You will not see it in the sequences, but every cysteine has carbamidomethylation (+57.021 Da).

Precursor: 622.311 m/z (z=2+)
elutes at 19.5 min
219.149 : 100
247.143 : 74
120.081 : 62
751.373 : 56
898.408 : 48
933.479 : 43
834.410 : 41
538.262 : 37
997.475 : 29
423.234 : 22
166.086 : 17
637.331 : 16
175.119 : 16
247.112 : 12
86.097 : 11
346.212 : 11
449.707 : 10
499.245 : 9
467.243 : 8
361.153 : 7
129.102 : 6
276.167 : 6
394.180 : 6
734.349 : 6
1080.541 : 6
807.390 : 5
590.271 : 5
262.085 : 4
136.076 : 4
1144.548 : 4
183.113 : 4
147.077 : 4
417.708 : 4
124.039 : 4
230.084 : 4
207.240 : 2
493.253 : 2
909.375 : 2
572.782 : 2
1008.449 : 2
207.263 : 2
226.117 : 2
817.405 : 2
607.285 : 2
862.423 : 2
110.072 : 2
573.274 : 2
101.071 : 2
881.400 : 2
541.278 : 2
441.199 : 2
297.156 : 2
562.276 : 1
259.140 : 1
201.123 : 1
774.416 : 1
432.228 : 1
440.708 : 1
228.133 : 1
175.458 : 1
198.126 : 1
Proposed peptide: VFVM[Oxidation]NVDFTR
Match confidence: very high, 99%
Chemical formula: C56H86N14O16S; Monoisotopic mass: 1242.6067 Da; Matched intensity: 88%; Protein: Ubl carboxyl-terminal hydrolase 18 (USP18, Q9UMW8); Protein's organism: Homo sapiens; Precursor neutral mass: 1242.607 Da; Cleavage: one end was not made by the enzyme
Fragment annotation:
  175.119 y1
  276.167 y2
  423.234 y3
  538.262 y4
  637.331 y5
  751.373 y6
  898.408 y7
  449.707 y7²⁺
  997.475 y8
  499.245 y8²⁺
  1144.548 y9
  572.782 y9²⁺
  247.143 b2
  346.212 b3
  493.253 b4
  607.285 b5
  259.140 y2-NH3
  734.349 y6-NH3
  834.410 y7-CH4SO
  417.708 y7-CH4SO²⁺
  440.708 y7-H2O²⁺
  441.199 y7-NH3²⁺
  933.479 y8-CH4SO
  467.243 y8-CH4SO²⁺
  1080.541 y9-CH4SO
  590.271 b5-NH3
  219.149 a2
  247.112 internal VM[Oxidation]
  262.085 internal M[Oxidation]N
  361.153 internal VM[Oxidation]N
  394.180 internal FVM[Oxidation]
  120.081 Imm-F

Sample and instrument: The sample derives from Homo sapiens. Conditions of this sample: strain: HEK293T; material: cells (immunoprecipitate gel band); extract: anti-FLAG immunoprecipitation. The proteins were cleaved with trypsin. The instrument in this experiment was Q Exactive HF; ions were fragmented by HCD.